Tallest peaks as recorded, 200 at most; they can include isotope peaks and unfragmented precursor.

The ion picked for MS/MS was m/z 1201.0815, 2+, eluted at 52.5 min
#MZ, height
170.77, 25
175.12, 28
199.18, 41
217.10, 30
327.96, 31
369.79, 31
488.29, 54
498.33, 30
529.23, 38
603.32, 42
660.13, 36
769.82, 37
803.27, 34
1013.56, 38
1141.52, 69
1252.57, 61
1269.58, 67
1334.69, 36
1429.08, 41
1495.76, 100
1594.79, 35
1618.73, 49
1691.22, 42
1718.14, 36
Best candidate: TASTGEIM[Oxidation]VLIQFFEDDKANR (prob. 0.90)
Chemical formula: C104H165N27O36S
Calculated monoisotopic mass: 2400.1631 Da
Observed mass: 2400.148 Da
Residues the ladder does not order: T1-V9, F13-D16, K18-N20
Assignments: {"1495.76": "y12", "1141.52": "y9", "1269.58": "y10", "1252.57": "y10-NH3", "488.29": "y4", "603.32": "y5", "529.23": "b6-H2O", "175.12": "y1"}

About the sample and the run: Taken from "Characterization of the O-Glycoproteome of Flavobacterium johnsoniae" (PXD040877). The sample originates from Flavobacterium johnsoniae UW101. Sample conditions: strain: UW101; extract: SDS-PAGE gel bands, trypsin digest. Digestion protease: trypsin. MS used: Orbitrap Fusion Lumos.